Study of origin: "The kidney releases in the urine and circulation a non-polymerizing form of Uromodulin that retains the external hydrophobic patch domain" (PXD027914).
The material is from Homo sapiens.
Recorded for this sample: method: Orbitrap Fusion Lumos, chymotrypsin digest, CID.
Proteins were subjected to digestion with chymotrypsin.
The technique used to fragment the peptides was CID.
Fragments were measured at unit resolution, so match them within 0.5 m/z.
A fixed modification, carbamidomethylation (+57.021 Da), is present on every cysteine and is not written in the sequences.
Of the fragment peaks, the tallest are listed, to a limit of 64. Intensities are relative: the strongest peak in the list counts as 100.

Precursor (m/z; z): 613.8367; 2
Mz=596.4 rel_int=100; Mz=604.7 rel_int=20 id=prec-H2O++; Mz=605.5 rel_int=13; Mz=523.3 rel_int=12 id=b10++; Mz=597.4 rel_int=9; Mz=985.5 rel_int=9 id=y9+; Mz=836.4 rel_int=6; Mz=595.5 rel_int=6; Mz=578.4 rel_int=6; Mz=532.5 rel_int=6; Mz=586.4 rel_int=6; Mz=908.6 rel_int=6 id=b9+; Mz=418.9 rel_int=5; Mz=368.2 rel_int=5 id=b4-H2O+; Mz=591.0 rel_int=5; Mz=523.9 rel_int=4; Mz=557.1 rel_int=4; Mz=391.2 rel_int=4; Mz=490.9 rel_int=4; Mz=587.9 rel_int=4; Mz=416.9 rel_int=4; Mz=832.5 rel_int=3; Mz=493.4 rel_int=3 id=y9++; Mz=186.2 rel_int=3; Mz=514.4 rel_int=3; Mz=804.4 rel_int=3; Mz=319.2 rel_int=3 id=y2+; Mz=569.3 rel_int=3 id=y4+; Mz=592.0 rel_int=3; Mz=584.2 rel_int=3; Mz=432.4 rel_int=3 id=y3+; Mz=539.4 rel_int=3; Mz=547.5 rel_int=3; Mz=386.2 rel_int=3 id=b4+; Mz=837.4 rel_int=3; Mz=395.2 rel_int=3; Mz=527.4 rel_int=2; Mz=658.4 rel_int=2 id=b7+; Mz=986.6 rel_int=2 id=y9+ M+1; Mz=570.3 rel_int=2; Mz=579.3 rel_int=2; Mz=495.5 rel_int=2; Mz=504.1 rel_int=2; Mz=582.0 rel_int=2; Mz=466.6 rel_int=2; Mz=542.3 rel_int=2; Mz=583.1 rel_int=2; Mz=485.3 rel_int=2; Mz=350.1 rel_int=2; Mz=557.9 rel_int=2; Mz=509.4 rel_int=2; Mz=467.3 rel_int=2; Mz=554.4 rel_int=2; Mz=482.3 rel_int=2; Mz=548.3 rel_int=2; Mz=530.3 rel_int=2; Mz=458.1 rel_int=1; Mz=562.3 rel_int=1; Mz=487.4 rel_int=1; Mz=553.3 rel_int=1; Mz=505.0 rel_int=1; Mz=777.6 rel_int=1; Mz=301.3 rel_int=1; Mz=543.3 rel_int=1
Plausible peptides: {"LKGSGSKHLHY": "99%"}
Molecular formula: C55H87N17O15; Mass error: +1.7 ppm; Share of listed intensity explained: 21%; Cleavages seen: 6 of 10; Protein match: Lysosomal protective protein (CTSA, P10619); Protein positions: 54-64; Protein's organism: Homo sapiens; Stretches of unproven order: L1-K2, G3-S4, G5-K7